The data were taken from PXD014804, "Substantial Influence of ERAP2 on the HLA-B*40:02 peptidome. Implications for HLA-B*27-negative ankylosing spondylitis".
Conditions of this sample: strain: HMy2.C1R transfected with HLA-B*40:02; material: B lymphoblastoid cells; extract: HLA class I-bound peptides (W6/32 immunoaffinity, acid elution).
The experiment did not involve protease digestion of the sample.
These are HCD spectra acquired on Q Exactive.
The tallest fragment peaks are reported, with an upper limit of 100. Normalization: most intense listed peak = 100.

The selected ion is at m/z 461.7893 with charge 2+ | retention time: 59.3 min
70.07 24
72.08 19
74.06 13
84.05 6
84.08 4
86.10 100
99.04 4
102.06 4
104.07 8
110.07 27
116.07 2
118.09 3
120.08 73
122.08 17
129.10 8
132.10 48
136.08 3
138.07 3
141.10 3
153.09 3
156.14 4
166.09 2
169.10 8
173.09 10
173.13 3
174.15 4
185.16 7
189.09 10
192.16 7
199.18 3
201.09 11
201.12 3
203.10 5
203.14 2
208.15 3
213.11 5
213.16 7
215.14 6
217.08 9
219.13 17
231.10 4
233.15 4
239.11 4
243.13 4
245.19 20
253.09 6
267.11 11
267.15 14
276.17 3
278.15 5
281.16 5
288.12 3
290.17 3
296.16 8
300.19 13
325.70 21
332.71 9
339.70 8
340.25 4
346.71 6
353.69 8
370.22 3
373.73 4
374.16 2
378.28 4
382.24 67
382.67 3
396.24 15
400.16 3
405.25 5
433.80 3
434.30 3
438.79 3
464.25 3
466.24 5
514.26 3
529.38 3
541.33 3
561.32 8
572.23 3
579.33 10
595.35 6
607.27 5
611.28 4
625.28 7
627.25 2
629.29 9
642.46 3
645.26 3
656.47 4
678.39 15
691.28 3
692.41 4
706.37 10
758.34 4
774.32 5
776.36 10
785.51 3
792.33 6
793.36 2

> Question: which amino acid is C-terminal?
It is leucine or isoleucine (L/I).

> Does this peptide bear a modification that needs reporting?
None to report.

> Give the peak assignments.
y1 +L 132.10, y2 +L 245.19, y6 656.47, y7 +E 785.51, b2 +HE 267.11, b4 +AK 466.24, b5 +L 579.33, b5 2+ 290.17, b6 +V 678.39, b6 2+ 339.70, b7 2+ +L 396.24, b5-H2O 561.32, b5-H2O 2+ 281.16, a2 239.11, imm. V 72.08, imm. E-H2O 84.05, imm. K-NH3 84.08, imm. L/I 86.10, imm. E 102.06, imm. H 110.07

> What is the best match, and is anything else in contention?
HEAKLVLL (confidence 99%)

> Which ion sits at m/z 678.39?
The identity of the m/z 678.39 peak is b6: the first 6 residues (HEAKLV), charge 1+.

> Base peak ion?
It is imm. L/I at m/z 86.10: the immonium ion of leucine or isoleucine.

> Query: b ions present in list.
b2, b4, b5, b6 and b7.